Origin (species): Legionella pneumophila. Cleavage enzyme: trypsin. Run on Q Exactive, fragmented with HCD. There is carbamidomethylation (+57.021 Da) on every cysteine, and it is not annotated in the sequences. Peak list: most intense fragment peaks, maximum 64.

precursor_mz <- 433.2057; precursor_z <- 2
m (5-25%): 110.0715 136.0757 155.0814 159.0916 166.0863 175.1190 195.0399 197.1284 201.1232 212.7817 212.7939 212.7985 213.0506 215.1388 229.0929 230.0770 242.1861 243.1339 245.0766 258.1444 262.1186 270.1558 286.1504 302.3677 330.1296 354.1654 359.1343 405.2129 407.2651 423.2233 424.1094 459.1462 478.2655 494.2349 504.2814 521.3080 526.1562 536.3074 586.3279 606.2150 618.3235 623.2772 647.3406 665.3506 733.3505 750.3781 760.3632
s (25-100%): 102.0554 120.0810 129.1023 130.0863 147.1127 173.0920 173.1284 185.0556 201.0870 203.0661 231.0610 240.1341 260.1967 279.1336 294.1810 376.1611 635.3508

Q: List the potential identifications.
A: DDNNFLK (high)

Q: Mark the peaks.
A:
* 147.11 = y1+
* 260.20 = y2+
* 407.27 = y3+
* 521.31 = y4+
* 635.35 = y5+
* 750.38 = y6+
* 231.06 = b2+
* 459.15 = b4+
* 606.22 = b5+
* 129.10 = y1-H2O+
* 130.09 = y1-NH3+
* 242.19 = y2-H2O+
* 504.28 = y4-NH3+
* 618.32 = y5-NH3+
* 733.35 = y6-NH3+
* 213.05 = b2-H2O+
* 203.07 = a2+
* 376.16 = internal NNF
* 120.08 = imm F

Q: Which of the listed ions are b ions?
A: b2, b4 and b5.

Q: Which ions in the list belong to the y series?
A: y1, y2, y3, y4, y5 and y6.